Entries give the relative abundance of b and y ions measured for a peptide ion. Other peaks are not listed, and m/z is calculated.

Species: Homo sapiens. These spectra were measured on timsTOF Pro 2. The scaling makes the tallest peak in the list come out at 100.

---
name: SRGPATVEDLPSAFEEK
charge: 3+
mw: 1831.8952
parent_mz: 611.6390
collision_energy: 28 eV
ions:
- [399.709, 68, "b8^2"]
- [404.198, 73, "y7^2"]
- [405.198, 85, "y3"]
- [457.222, 71, "b9^2"]
- [460.740, 69, "y8^2"]
- [513.764, 100, "b10^2"]
- [552.266, 49, "y4"]
- [570.299, 49, "b6"]
- [623.304, 49, "y5"]
- [669.368, 68, "b7"]
- [710.336, 59, "y6"]
- [798.410, 69, "b8"]
- [807.388, 70, "y7"]
- [913.437, 60, "b9"]
- [920.472, 41, "y8"]
- [1026.521, 63, "b10"]
- [1164.542, 35, "y10"]

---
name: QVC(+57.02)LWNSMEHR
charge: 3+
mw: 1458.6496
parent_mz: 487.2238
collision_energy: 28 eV
ions:
- [228.134, 8, "b2"]
- [330.150, 65, "y5^2"]
- [441.220, 48, "y3"]
- [480.211, 81, "y7^2"]
- [501.249, 61, "b4"]
- [536.753, 100, "y8^2"]
- [572.261, 50, "y4"]
- [616.769, 88, "y9^2"]
- [643.276, 50, "b10^2"]
- [659.293, 40, "y5"]
- [687.328, 45, "b5"]
- [773.336, 54, "y6"]
- [959.415, 79, "y7"]
- [1072.499, 18, "y8"]

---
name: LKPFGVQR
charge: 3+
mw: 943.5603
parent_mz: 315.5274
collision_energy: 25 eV
ions:
- [242.186, 21, "b2"]
- [303.178, 100, "y2"]
- [352.198, 46, "y6^2"]
- [402.246, 44, "y3"]
- [416.245, 33, "y7^2"]
- [459.267, 39, "y4"]
- [543.329, 3, "b5"]
- [606.336, 55, "y5"]
- [703.389, 37, "y6"]

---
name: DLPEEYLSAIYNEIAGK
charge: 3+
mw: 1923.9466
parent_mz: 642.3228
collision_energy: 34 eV
ions:
- [229.118, 44, "b2"]
- [275.171, 37, "y3"]
- [397.706, 9, "y7^2"]
- [455.214, 41, "b4"]
- [517.298, 36, "y5"]
- [584.256, 30, "b5"]
- [631.341, 39, "y6"]
- [747.320, 25, "b6"]
- [794.404, 100, "y7"]
- [848.925, 41, "y15^2"]
- [860.404, 32, "b7"]
- [907.488, 49, "y8"]
- [947.436, 41, "b8"]
- [978.525, 56, "y9"]
- [1018.473, 36, "b9"]
- [1065.557, 32, "y10"]

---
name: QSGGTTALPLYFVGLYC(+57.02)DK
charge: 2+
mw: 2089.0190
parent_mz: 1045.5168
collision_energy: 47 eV
ions:
- [330.141, 55, "b4"]
- [422.170, 74, "y3"]
- [532.236, 38, "b6"]
- [585.234, 86, "y4"]
- [603.273, 46, "b7"]
- [698.318, 18, "y5"]
- [716.357, 100, "b8"]
- [755.339, 40, "y6"]
- [854.408, 39, "y7"]
- [926.494, 54, "b10"]
- [1001.476, 33, "y8"]
- [1089.557, 36, "b11"]
- [1164.539, 38, "y9"]
- [1335.694, 7, "b13"]
- [1374.676, 28, "y11"]